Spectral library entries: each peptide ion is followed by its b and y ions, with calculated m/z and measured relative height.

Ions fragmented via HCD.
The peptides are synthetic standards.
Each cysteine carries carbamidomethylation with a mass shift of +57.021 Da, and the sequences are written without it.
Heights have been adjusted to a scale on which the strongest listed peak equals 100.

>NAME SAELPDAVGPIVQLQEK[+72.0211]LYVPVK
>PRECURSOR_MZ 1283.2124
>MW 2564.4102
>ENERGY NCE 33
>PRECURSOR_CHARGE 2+
m/z (Th) | int | Annotation
:--- | :--- | :---
1953.1420 | 2 | y17
1882.1049 | 5 | y16
1783.0364 | 30 | y15
1726.0149 | 16 | y14
1628.9622 | 2 | y13
1515.8781 | 13 | y12
1416.8097 | 17 | y11
1288.7511 | 14 | y10
1175.6670 | 10 | y9
1083.1145 | 3 | y19^2
1047.6085 | 9 | y8
918.5659 | 10 | y7
863.5111 | 2 | y14^2
840.4098 | 4 | b9
783.3883 | 11 | b8
718.4498 | 10 | y6
684.3199 | 18 | b7
613.2828 | 2 | b6
605.3657 | 11 | y5
498.2558 | 8 | b5
442.3024 | 26 | y4
401.2031 | 18 | b4
343.2340 | 98 | y3
288.1190 | 100 | b3
246.1812 | 8 | y2
159.0764 | 58 | b2
147.1128 | 20 | y1

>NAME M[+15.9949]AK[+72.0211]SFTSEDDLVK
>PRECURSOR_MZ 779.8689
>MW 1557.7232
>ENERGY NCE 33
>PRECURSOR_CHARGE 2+
m/z (Th) | int | Annotation
:--- | :--- | :---
1411.6951 | 8 | y12
1340.6580 | 34 | y11
1200.4725 | 3 | b10
1140.5419 | 100 | y10
1053.5099 | 43 | y9
906.4415 | 49 | y8
805.3938 | 30 | y7
718.3618 | 7 | y6
670.8326 | 3 | y11^2
589.3192 | 11 | y5
506.2279 | 10 | b4
474.2922 | 14 | y4
419.1959 | 68 | b3
359.2653 | 11 | y3
246.1812 | 12 | y2
219.0798 | 16 | b2
147.1128 | 17 | y1

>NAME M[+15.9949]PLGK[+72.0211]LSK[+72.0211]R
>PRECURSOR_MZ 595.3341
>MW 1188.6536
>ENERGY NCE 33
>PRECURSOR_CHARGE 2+
m/z (Th) | int | Annotation
:--- | :--- | :---
1042.6255 | 13 | y8
945.5728 | 36 | y7
832.4887 | 100 | y6
775.4672 | 16 | y5
575.3511 | 33 | y4
521.8164 | 19 | y8^2
462.2671 | 25 | y3
375.2350 | 4 | y2
358.1795 | 16 | b3
245.0954 | 16 | b2
175.1190 | 15 | y1

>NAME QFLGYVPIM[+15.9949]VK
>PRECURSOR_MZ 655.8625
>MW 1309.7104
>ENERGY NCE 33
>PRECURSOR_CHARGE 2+
m/z (Th) | int | Annotation
:--- | :--- | :---
1035.5907 | 23 | y9
922.5067 | 33 | y8
865.4852 | 6 | y7
702.4219 | 27 | y6
603.3535 | 100 | y5
393.2166 | 22 | y3
389.2183 | 16 | b3
276.1343 | 37 | b2
246.1812 | 6 | y2
147.1128 | 70 | y1